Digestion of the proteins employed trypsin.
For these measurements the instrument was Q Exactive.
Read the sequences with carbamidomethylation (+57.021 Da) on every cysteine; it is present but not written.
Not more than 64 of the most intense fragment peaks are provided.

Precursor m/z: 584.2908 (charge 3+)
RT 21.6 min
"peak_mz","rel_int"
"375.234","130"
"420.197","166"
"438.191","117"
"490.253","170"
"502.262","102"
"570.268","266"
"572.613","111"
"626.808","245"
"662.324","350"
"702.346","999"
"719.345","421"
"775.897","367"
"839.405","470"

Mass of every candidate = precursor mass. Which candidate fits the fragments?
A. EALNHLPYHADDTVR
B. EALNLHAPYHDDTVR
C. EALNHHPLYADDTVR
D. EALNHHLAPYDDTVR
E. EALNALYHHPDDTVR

Answer: E

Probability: 99%
Peak annotations: 702.35 -> y6; 839.41 -> y7; 719.35 -> y12++; 775.90 -> y13++; 662.32 -> y11++; 570.27 -> y9++; 626.81 -> y10++; 490.25 -> y4; 420.20 -> y7++; 375.23 -> y3; 438.19 -> internal YHH